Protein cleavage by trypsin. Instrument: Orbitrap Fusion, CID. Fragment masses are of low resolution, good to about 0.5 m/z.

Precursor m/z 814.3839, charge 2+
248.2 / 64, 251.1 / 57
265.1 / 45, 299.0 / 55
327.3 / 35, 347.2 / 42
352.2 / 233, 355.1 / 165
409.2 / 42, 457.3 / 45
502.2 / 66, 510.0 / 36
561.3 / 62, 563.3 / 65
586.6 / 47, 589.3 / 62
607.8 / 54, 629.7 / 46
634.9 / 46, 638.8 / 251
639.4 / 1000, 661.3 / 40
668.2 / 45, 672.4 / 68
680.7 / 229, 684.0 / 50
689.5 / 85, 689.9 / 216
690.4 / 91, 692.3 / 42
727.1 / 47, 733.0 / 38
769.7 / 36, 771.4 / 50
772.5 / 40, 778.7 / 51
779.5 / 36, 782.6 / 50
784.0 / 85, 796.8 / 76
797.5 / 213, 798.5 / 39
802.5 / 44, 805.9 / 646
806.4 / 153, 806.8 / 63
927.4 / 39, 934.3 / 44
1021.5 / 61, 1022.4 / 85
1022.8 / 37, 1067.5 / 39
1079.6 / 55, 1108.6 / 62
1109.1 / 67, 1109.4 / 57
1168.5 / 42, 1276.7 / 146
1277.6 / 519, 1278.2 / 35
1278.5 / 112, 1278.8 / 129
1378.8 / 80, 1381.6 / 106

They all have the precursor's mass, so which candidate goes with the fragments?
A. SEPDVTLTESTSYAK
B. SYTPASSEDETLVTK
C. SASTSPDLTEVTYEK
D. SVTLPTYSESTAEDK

Answer: B

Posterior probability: 0.99
Identified fragments:
y_2 248.2
b_2 251.1
y_3 347.2
b_3 352.2
y_5 561.3
b_6-H2O 589.3
y_12 2+ 638.8
y_6-H2O 672.4
y_13 2+ 689.5
y_6 690.4
y_9 1021.5
b_10 1067.5
y_10 1108.6
b_11 1168.5
y_12 1276.7